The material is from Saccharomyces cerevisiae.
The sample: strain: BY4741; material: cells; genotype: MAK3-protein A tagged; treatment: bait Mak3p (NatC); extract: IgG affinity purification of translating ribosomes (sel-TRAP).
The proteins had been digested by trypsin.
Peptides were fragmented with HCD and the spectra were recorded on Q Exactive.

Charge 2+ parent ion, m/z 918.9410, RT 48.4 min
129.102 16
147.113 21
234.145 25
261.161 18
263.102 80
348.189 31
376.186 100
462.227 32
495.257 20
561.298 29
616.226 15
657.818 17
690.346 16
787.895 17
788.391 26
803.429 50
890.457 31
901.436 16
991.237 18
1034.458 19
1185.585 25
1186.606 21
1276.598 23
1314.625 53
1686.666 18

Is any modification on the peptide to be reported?
No reportable modification.

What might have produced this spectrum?
FDLFEGTHSLEVNNSK
How sure: 99%

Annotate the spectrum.
y1: 147.113
y2: 234.145
y3: 348.189
y4: 462.227
y5: 561.298
y6: 690.346
y7: 803.429
y8: 890.457
y11: 1185.585
y12: 1314.625
y12^2: 657.818
y14^2: 787.895
b2: 263.102
b3: 376.186
b9: 1034.458
y1-18: 129.102
LF internal: 261.161
y14^2 13C: 788.391